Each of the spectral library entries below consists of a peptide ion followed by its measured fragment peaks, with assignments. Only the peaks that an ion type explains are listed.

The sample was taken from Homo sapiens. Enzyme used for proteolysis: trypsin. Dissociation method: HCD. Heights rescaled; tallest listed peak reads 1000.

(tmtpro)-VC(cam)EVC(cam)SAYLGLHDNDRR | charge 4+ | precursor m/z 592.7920
    [136.08,454] <imm. Y>
    [157.11,33] <y1-H2O>
    [158.09,28] <y1-NH3>
    [159.08,25] <internal-SA>
    [175.12,337] <y1>
    [207.11,42] <internal-AY-CO>
    [220.07,45] <internal-C(cam)S-CO>
    [230.06,44] <internal-C(cam)S-H2O>
    [235.11,30] <internal-AY>
    [248.07,65] <internal-C(cam)S>
    [249.16,37] <internal-YL-CO>
    [253.09,55] <internal-HD>
    [277.15,25] <internal-YL>
    [290.08,69] <internal-C(cam)E>
    [301.10,102] <internal-C(cam)SA-H2O>
    [305.21,125] <cleaved tag>
    [308.17,36] <internal-GLH>
    [313.21,49] <y2-H2O>
    [314.19,68] <y2-NH3>
    [319.11,146] <internal-C(cam)SA>
    [322.14,36] <internal-SAY>
    [331.22,201] <y2>
    [334.18,29] <internal-YLG>
    [376.29,145] <a1>
    [398.18,42] <y6-NH3²⁺>
    [404.28,600] <b1>
    [406.69,32] <y6²⁺>
    [423.20,28] <internal-GLHD>
    [463.23,22] <y7²⁺>
    [482.16,62] <internal-HDND>
    [483.23,38] <y8-NH3²⁺>
    [491.74,144] <y8²⁺>
    [536.32,62] <a2>
    [539.77,25] <y9-NH3²⁺>
    [542.28,57] <y4-H2O>
    [543.26,50] <y4-NH3>
    [548.28,117] <y9²⁺>
    [560.29,83] <y4>
    [564.31,441] <b2>
    [621.30,25] <y10-NH3²⁺>
    [629.82,171] <y10²⁺>
    [656.33,21] <y11-H2O²⁺>
    [658.29,51] <y5-NH3>
    [665.33,151] <y11²⁺>
    [665.36,142] <a3>
    [693.35,1000] <b3>
    [699.84,41] <y12-H2O²⁺>
    [700.34,62] <y12-NH3²⁺>
    [708.85,377] <y12²⁺>
    [764.43,54] <a4>
    [779.86,55] <y13-H2O²⁺>
    [780.36,113] <y13-NH3²⁺>
    [788.86,524] <y13²⁺>
    [792.42,225] <b4>
    [795.35,58] <y6-NH3>
    [838.40,66] <y14²⁺>
    [838.90,82] <y14²⁺ M+1>
    [964.47,25] <y8-H2O>
    [965.45,104] <y8-NH3>
    [1078.54,37] <y9-NH3>
Conf.: near certain

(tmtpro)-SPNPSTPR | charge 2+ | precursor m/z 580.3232
    [158.09,211] <y1-NH3>
    [175.12,539] <y1>
    [255.14,909] <y2-NH3>
    [268.13,196] <internal-PST-H2O>
    [272.17,520] <y2>
    [286.14,74] <internal-PST>
    [305.21,204] <cleaved tag>
    [356.19,165] <y3-NH3>
    [364.25,231] <a1>
    [373.22,95] <y3>
    [392.25,924] <b1>
    [497.23,105] <internal-PNPST>
    [540.28,179] <y5-NH3>
    [557.30,513] <y5>
    [571.32,250] <parent-H2O²⁺>
    [575.35,114] <a3>
    [603.34,1000] <b3>
    [654.32,172] <y6-NH3>
    [751.37,110] <y7-NH3>
    [768.40,844] <y7>
    [787.42,144] <b5>
    [860.48,62] <a6>
    [870.46,119] <b6-H2O>
    [888.47,210] <b6>
Conf.: near certain

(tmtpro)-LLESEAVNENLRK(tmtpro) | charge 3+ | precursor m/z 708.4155
    [305.21,327] <cleaved tag>
    [390.30,83] <a1>
    [418.30,178] <b1>
    [451.32,457] <y1>
    [531.38,70] <b2>
    [660.42,134] <b3>
    [747.46,67] <b4>
    [828.45,1000] <b12-NH3²⁺>
    [853.47,110] <y12²⁺>
    [876.50,71] <b5>
    [947.53,166] <b6>
    [1077.63,61] <y6>
    [1463.81,97] <y10>
    [1592.85,91] <y11>
    [1705.94,95] <y12>
Conf.: near certain